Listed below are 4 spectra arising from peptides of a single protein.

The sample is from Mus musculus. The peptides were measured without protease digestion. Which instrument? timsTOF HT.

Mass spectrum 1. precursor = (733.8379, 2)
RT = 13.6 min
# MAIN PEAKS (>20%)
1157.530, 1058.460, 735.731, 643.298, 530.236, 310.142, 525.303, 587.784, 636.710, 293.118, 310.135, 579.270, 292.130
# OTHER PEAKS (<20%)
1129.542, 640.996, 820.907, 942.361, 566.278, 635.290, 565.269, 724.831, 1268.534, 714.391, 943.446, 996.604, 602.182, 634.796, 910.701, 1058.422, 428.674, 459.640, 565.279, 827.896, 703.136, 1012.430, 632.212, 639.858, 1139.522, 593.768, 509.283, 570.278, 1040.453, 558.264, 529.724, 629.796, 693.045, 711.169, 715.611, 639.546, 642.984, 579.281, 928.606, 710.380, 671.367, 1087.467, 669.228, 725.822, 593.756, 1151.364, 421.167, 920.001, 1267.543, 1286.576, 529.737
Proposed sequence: AKPEVSSDEDVQY - 0.99
Fragment ions: 292.130 is y2-H2O+, 293.118 is y2-NH3+, 310.142 is y2+, 525.303 is b5+, 529.737 is b10++, 579.270 is b11++, 634.796 is b12-NH3++, 643.298 is b12++, 724.831 is prec-H2O++, 942.361 is y8+, 943.446 is b9+, 1040.453 is b10-H2O+, 1058.460 is b10+, 1129.542 is a11+, 1139.522 is b11-H2O+, 1157.530 is b11+, 1267.543 is y11+

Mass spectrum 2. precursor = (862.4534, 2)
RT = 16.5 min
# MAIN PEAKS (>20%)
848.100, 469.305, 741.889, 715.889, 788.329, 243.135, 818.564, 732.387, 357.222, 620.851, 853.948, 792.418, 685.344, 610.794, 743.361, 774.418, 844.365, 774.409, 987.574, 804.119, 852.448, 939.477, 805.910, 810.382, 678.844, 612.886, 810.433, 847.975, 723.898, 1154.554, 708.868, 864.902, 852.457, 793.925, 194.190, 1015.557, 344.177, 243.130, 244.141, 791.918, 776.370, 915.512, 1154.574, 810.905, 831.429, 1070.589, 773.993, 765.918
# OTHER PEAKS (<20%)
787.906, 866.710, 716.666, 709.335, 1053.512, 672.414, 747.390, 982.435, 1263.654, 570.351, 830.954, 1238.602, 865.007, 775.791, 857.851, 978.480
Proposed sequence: LEIITTDKTSKDTTAS - 0.99
Fragment ions: 243.135 is b2+, 469.305 is b4+, 570.351 is b5+, 709.335 is y7+, 723.898 is b13++, 732.387 is y14-H2O++, 774.409 is b14++, 805.910 is y15++, 810.382 is y8+, 853.948 is prec-NH3++, 987.574 is a9+, 1015.557 is b9+, 1053.512 is y10+, 1154.554 is y11+

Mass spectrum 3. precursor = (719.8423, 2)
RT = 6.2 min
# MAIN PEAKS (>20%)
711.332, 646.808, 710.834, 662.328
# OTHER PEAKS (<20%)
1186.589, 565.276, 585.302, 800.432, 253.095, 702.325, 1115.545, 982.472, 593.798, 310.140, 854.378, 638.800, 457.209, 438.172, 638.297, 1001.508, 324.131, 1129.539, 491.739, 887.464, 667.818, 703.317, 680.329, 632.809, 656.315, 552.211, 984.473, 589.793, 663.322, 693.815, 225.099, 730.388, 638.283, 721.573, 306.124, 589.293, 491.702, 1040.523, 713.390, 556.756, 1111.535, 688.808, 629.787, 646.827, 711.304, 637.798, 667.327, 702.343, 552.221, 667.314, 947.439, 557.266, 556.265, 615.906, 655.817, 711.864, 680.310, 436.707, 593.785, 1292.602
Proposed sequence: DHANNSSKKFYQ - 0.99
Fragment ions: 225.099 is a2+, 253.095 is b2+, 306.124 is b3-H2O+, 310.140 is y2+, 324.131 is b3+, 438.172 is b4+, 457.209 is y3+, 491.739 is b9++, 552.221 is b5+, 556.265 is b10-H2O++, 556.756 is b10-NH3++, 565.276 is b10++, 585.302 is y4+, 593.798 is y10++, 637.798 is b11-H2O++, 638.297 is b11-NH3++, 638.800 is b11-NH3++ M+1, 646.808 is b11++, 662.328 is y11++, 710.834 is prec-H2O++, 711.332 is prec-NH3++, 800.432 is y6+, 854.378 is b8+, 887.464 is y7+, 982.472 is b9+, 984.473 is y8-NH3+, 1001.508 is y8+, 1111.535 is b10-H2O+, 1115.545 is y9+, 1129.539 is b10+, 1186.589 is y10+, 1292.602 is b11+

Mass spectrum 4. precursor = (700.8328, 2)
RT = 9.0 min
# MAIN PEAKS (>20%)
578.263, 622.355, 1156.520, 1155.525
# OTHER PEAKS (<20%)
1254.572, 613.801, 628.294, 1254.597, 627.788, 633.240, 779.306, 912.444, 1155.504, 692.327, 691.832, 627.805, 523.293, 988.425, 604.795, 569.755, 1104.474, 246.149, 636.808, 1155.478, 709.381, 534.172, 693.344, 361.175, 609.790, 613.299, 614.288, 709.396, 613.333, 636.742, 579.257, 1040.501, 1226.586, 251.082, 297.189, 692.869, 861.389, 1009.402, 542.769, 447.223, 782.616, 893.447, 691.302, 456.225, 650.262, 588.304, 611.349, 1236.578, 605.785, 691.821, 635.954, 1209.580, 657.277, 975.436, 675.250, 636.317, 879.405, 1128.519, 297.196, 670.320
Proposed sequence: PAKPEVSSDEDVQ - 0.99
Fragment ions: 246.149 is y2+, 297.189 is b3+, 361.175 is y3+, 447.223 is b9-H2O++, 456.225 is b9++, 523.293 is b5+, 569.755 is b11-NH3++, 578.263 is b11++, 622.355 is b6+, 627.788 is b12++, 628.294 is b12++ M+1, 675.250 is y6-NH3+, 691.821 is prec-H2O++, 692.327 is prec-NH3++, 709.381 is b7+, 779.306 is y7+, 893.447 is b9-H2O+, 1040.501 is b10+, 1104.474 is y10+, 1155.525 is b11+, 1156.520 is b11+ M+1, 1226.586 is a12+, 1236.578 is b12-H2O+, 1254.597 is b12+

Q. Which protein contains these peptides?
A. Trifunctional enzyme subunit alpha, mitochondrial (Hadha, Q8BMS1).

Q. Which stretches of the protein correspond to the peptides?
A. LEIITTDKTSKDTTAS (509-524), PAKPEVSSDEDVQ (662-674), AKPEVSSDEDVQY (663-675), DHANNSSKKFYQ (752-763).

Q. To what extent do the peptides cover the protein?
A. 42 of the 763 residues, or 6%.